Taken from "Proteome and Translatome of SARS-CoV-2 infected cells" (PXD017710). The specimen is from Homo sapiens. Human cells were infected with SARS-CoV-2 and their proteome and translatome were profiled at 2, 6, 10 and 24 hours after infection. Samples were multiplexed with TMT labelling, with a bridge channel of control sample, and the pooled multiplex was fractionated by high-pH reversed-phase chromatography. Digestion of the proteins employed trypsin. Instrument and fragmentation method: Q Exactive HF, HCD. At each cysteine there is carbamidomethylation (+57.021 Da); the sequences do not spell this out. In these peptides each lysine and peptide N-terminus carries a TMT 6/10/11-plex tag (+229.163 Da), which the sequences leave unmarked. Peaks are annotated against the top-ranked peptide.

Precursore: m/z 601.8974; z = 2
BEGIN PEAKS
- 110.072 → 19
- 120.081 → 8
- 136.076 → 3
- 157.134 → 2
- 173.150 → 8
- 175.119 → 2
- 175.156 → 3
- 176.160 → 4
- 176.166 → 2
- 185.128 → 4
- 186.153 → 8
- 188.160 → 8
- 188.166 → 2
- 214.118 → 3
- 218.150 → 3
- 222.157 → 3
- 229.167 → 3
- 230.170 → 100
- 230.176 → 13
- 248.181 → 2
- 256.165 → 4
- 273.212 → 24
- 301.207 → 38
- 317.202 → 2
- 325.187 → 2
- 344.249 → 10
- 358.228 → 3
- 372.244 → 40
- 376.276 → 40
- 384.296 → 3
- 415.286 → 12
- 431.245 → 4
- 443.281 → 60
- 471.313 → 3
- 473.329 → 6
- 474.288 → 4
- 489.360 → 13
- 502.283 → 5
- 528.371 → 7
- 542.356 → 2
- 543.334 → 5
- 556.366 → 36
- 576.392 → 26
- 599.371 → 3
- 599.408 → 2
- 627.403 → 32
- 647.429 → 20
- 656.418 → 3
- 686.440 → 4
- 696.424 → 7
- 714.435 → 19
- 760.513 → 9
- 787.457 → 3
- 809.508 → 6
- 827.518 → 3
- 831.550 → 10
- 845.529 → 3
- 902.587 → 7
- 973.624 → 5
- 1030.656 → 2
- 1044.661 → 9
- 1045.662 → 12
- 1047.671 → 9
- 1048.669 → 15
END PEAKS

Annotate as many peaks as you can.
230.170 is tag ion; 443.281 is b3; 372.244 is b2; 376.276 is y1; 301.207 is b1; 556.366 is b4; 627.403 is b5; 576.392 is y3; 273.212 is a1; 647.429 is y4; 714.435 is b6; 489.360 is y2; 415.286 is a3; 831.550 is y6; 344.249 is a2; 760.513 is y5; 696.424 is b6-H2O; 902.587 is y7; 528.371 is a4; 809.508 is b7-H2O; 185.128 is internal AL; 686.440 is a6; 256.165 is internal AAL; 827.518 is b7; 599.408 is a5; 157.134 is internal AL-CO

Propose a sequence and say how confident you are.
1. AAALASLK - confident

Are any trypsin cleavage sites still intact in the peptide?
No, none.

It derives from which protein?
Serine palmitoyltransferase 1 (SPTLC1, O15269), residues 119 to 126.

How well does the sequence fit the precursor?
Error +0.2 ppm vs. calculated m/z 601.8973.

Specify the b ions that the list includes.
b1, b2, b3, b4, b5, b6 and b7.